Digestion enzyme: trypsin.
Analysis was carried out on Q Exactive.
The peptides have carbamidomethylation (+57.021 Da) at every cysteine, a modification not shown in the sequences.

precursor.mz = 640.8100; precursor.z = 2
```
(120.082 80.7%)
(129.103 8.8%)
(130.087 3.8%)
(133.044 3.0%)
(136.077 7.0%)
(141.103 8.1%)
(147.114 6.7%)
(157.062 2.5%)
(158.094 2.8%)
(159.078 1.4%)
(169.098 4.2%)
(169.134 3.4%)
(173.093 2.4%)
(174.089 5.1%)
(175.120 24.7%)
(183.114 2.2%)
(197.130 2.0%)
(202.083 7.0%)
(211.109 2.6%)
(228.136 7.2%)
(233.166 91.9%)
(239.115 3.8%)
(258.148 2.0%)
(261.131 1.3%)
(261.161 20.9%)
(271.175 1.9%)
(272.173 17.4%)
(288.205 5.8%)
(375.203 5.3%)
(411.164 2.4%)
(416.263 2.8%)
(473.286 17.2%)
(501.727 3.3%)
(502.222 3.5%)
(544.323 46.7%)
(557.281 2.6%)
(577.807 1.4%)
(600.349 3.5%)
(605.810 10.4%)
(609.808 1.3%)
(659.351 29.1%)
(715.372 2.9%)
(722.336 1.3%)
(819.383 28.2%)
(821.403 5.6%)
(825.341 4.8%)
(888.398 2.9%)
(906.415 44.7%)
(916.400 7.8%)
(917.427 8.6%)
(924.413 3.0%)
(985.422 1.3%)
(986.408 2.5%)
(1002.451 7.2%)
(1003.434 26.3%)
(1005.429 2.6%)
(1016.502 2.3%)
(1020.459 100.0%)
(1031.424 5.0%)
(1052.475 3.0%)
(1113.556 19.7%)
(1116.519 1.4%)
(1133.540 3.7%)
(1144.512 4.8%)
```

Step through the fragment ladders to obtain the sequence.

Precursor record: m/z 640.8100 | charge 2+ | neutral mass 1279.605 Da.

Starting from water plus a proton (19.018), the y series reads from the C-terminus:
y1 175.120: +156.102 = R
y2 288.205: +113.085 = L/I
y3 416.263: +128.058 = Q
y4 473.286: +57.023 = G
y5 544.323: +71.037 = A
y6 659.351: +115.028 = D
y7 819.383: +160.032 = C(+57.02)
y8 906.415: +87.032 = S
y9 1020.459: +114.044 = N
y10 1133.540: +113.081 = L/I
Spacing between the final y ion and MH+: 147.07 = F

The b ions, taken from the N-terminus, build up from a proton (1.007):
b2 261.161: +260.154 = a gap that may be F + L/I (this step gives no order)
b3 375.203: +114.042 = N

For the matched peptide, FINSCDAGQIR, the calculated mass is 1279.598 Da. Telling L from I takes more than these masses.

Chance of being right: 0.99
Matched peaks:
m/z 175.120: y1
m/z 288.205: y2
m/z 416.263: y3
m/z 473.286: y4
m/z 544.323: y5
m/z 659.351: y6
m/z 819.383: y7
m/z 906.415: y8
m/z 1020.459: y9
m/z 1133.540: y10
m/z 261.161: b2
m/z 375.203: b3
m/z 158.094: y1-17
m/z 271.175: y2-17
m/z 888.398: y8-18
m/z 1002.451: y9-18
m/z 1003.434: y9-17
m/z 501.727: y9-18(2+)
m/z 502.222: y9-17(2+)
m/z 1116.519: y10-17
m/z 233.166: a2
m/z 174.089: internal NS-28
m/z 202.083: internal NS
m/z 228.136: internal IN
m/z 120.082: F immonium
m/z 133.044: C(cam) immonium